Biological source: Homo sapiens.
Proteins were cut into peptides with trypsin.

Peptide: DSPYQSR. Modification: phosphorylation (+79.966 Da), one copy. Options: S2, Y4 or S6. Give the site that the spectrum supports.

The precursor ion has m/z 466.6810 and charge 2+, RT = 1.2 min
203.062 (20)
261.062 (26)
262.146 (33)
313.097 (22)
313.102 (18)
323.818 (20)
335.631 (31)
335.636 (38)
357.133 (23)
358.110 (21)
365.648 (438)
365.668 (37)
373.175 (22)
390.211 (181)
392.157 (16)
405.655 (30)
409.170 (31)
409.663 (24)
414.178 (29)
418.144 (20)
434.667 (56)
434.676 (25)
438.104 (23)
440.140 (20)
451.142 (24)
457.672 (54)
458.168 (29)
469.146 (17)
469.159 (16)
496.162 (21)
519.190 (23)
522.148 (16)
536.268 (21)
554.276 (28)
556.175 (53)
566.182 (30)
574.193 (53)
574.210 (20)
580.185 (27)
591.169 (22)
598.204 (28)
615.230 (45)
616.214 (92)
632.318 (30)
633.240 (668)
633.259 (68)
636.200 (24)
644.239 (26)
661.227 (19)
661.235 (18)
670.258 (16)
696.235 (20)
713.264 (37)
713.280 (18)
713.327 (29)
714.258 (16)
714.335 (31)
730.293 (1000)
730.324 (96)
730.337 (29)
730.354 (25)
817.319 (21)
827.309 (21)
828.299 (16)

y5(2+) at 365.648, y4 at 633.240 and y5 at 730.293 will fit Y4 but will not fit S2. The modification must be on Y4, not on S6, to fit y2 at 262.146 and y3 at 390.211. The position is Y4, as in DSPY(ph)QSR.

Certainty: almost certain
Marked peaks: 262.146 = y2; 357.133 = y5-NH3(2+); 365.648 = y5(2+); 390.211 = y3; 409.170 = y6(2+); 457.672 = precursor-H2O(2+); 458.168 = precursor-NH3(2+); 469.146 = int(PY(ph)Q); 615.230 = y4-H2O; 616.214 = y4-NH3; 633.240 = y4; 713.264 = y5-NH3; 730.293 = y5; 817.319 = y6